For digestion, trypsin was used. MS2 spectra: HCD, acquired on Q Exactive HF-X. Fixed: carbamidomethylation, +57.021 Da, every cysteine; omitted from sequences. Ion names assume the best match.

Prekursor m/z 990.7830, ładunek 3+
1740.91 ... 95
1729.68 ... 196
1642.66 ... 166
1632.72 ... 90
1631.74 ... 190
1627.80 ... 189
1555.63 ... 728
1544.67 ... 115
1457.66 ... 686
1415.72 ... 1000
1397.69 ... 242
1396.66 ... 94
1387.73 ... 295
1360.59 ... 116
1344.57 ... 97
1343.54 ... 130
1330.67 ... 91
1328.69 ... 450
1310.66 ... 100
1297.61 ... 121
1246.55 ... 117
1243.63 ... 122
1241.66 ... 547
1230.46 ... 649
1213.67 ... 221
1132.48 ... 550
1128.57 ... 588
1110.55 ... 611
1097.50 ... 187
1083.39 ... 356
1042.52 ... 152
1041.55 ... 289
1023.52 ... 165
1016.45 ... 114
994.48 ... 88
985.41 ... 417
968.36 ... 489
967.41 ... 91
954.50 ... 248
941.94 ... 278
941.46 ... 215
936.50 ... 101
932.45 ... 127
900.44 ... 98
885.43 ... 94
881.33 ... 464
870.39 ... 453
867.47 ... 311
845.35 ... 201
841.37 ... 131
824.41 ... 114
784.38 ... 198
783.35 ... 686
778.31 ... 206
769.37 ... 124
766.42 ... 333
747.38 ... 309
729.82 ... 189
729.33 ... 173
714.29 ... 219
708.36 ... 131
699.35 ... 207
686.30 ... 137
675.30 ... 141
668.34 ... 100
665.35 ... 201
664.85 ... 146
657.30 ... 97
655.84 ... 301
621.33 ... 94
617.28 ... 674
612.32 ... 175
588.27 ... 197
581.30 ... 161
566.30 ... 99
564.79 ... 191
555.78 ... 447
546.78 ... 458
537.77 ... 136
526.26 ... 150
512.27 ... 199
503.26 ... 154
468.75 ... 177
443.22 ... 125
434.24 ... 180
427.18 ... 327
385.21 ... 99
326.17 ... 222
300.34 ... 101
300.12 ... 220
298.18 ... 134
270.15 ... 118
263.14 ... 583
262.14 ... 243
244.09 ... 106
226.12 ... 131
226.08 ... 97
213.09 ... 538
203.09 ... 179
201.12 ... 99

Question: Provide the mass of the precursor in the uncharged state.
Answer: 2969.327 Da [(m/z − 1.00728) × 3].

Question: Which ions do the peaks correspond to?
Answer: 262.14: y2 +DK; 617.28: y5 +PEE; 881.33: y7 +PS[+79.9663]; 968.36: y8 +S; 1083.39: y9 +D; 1230.46: y10 +F; 1343.54: y11 +I; 1555.63: y13 +PD; 778.31: y13^2; 1642.66: y14 +S; 1729.68: y15 +S; 566.30: b5; 766.42: b7 +SL; 867.47: b8 +T; 434.24: b8^2; 954.50: b9 +S; 1128.57: b11 +SS; 564.79: b11^2; 1241.66: b12 +L; 621.33: b12^2; 1328.69: b13 +S; 664.85: b13^2; 1415.72: b14 +S; 708.36: b14^2; 1627.80: b16 +PD; 686.30: y6-H3PO4; 783.35: y7-H3PO4; 870.39: y8-H3PO4; 985.41: y9-H3PO4; 1132.48: y10-H3PO4; 1360.59: y12-H3PO4; 1457.66: y13-H3PO4; 729.33: y13-H3PO4^2; 1544.67: y14-H3PO4; 936.50: b9-H2O; 468.75: b9-H2O^2; 1023.52: b10-H2O; 512.27: b10-H2O^2; 1110.55: b11-H2O; 555.78: b11-H2O^2; 612.32: b12-H2O^2; 655.84: b13-H2O^2; 1397.69: b14-H2O; 699.35: b14-H2O^2; 1387.73: a14; 201.12: int. SL; 213.09: int. PD; 300.12: int. SPD; 326.17: int. PDI; 385.21: int. LSSP; 588.27: int. PDIFD; 675.30: int. PDIFDS; 665.35: b13^2 M+1; 729.82: y13-H3PO4^2 M+1

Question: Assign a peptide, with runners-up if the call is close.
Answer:
#1 RPPSQSLTSSSLSSPDIFDSPS[+79.9663]PEEDK | 0.99

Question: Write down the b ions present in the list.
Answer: b5, b7, b8, b9, b11, b12, b13, b14 and b16.